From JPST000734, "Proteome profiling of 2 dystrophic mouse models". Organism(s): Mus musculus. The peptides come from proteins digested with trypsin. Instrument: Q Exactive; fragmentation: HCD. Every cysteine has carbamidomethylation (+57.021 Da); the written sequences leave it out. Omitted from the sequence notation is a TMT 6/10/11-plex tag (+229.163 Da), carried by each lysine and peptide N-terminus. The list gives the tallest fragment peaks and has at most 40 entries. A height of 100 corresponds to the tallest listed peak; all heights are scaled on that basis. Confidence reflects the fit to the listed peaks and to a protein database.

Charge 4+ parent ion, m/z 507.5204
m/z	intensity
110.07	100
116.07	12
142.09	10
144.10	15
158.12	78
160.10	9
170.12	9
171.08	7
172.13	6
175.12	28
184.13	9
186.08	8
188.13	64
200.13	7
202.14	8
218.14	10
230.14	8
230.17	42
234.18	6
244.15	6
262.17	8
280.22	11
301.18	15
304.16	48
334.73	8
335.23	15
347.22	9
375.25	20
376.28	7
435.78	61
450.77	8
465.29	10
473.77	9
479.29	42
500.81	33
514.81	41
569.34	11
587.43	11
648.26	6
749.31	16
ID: KPADSAHITNDDER, 0.99
Modified residues: only the fixed ones
Chemical formula: C79[13C]8H141N23[15N]2O30
Calculated monoisotopic mass: 2026.0485 Da
Explained intensity: 48%
From protein: Structural maintenance of chromosomes flexible hinge domain-containing protein 1 (Smchd1, Q6P5D8)
Residues: 291-304
Taxon: Mus musculus
Assignments:
mz,ion
110.07,imm H
435.78,b4++
304.16,y2
479.29,b5++
230.17,tag ion
514.81,b6++
175.12,y1
749.31,y6
587.43,b1
648.26,y5